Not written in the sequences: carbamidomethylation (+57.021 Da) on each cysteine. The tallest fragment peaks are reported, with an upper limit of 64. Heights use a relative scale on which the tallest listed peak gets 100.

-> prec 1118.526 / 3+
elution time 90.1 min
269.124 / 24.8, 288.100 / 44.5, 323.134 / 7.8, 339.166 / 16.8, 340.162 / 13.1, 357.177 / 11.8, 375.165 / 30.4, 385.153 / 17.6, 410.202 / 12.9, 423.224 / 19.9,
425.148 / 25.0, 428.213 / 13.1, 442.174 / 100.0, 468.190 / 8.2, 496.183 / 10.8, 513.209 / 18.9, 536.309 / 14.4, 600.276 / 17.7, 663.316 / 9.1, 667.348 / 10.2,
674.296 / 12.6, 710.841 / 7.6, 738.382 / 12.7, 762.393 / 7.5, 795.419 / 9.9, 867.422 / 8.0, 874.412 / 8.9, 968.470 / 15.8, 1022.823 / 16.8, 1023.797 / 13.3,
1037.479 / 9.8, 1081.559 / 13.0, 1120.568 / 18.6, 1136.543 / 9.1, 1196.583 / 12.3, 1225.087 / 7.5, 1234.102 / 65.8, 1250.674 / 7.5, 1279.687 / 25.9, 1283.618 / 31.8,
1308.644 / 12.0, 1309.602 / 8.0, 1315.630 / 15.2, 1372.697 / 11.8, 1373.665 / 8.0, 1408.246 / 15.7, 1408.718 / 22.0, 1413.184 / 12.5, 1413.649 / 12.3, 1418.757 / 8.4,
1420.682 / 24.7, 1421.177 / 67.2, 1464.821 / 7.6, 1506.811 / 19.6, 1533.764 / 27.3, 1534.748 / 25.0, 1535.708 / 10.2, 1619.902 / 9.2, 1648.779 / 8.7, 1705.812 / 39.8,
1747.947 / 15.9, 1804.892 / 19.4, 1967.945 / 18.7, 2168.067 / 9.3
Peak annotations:
| m/z | ion |
|---|---|
| 269.12 | int(NPG) |
| 288.10 | b(2)+ |
| 340.16 | int(NPGA) |
| 375.17 | int(PNY) |
| 385.15 | b(3)+ |
| 423.22 | y(3)+ |
| 425.15 | b(4)-NH3+ |
| 442.17 | b(4)+ |
| 496.18 | b(5)-NH3+ |
| 513.21 | b(5)+ |
| 536.31 | y(4)+ |
| 600.28 | int(PGAPNY) |
| 663.32 | int(PMASLY) |
| 667.35 | y(5)+ |
| 674.30 | int(PNYPMA) |
| 710.84 | y(12)++ |
| 738.38 | y(6)+ |
| 867.42 | y(7)+ |
| 968.47 | y(8)+ |
| 1022.82 | y(28)+++ |
| 1081.56 | y(9)+ |
| 1196.58 | y(10)+ |
| 1225.09 | y(22)-H2O++ |
| 1234.10 | y(22)++ |
| 1283.62 | y(11)+ |
| 1315.63 | y(23)++ |
| 1420.68 | y(12)+ |
| 1421.18 | y(25)++ |
| 1533.76 | y(13)+ |
| 1705.81 | y(15)+ |
| 1804.89 | y(16)+ |
| 1967.95 | y(17)+ |
| 2168.07 | y(19)+ |
Putative peptide: (ac)-MNPGAPNYPMASLYVGDLHSDITEAMLFEK (confidence 0.99)
Formula: C149H225N35O47S3
Theoretical neutral mass: 3352.5454 Da
Share of listed intensity explained: 67%
Cleavages seen: 21 of 29
Protein match: Polyadenylate-binding protein (100113726, A0A7M7J6Q0)
Residues: 1-30
Taxon: Nasonia vitripennis
Measured neutral mass: 3352.556 Da

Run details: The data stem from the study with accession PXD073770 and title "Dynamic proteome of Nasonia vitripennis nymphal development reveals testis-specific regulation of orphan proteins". In terms of species, the sample is from Nasonia vitripennis. Protease used: trypsin. The mass spectrometer used for acquisition was Q Exactive HF.